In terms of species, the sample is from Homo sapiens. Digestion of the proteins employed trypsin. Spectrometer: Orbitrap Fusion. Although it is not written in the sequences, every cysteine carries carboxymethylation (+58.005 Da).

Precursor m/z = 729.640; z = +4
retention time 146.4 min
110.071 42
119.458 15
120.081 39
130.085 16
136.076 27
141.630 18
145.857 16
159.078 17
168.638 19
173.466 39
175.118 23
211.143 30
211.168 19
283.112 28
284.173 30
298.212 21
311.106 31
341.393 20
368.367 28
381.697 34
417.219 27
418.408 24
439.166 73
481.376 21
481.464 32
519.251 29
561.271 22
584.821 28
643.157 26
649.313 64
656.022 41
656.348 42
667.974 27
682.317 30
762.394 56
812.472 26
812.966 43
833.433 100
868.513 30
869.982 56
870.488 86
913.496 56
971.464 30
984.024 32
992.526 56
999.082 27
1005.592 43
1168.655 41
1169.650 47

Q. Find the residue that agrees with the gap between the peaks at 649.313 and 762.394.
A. The interval measures 113.081 and matches leucine or isoleucine (L/I), residue mass 113.084.

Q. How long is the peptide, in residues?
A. Peptide length = 27 residues.

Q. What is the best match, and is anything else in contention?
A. M[Oxidation]YQPLLAVGTSN[Deamidated]GSVLVYHLTSGLLHK - 90%

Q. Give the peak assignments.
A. 110.071 immonium H, 130.085 y1-NH3, 136.076 immonium Y, 159.078 GT internal, 283.112 a2, 284.173 y2, 298.212 LLA internal, 311.106 b2, 439.166 b3, 584.821 y10++, 649.313 b5, 762.394 b6, 812.472 y15++, 812.966 y15++ M+1, 833.433 b7, 868.513 y8, 869.982 y16++, 870.488 y16++ M+1, 913.496 y17++, 984.024 y19-NH3++, 992.526 y19++, 1005.592 y9, 1168.655 y10, 1169.650 y10 M+1

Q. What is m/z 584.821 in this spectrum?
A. mz=584.821; ion=y10++; description=the last 10 residues (YHLTSGLLHK), charge 2+

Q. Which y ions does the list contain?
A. y2, y8, y9, y10, y15, y16, y17 and y19.

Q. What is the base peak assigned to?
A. The ion observed at m/z 833.433 is b7. It represents the first 7 residues (MYQPLLA), charge 1+.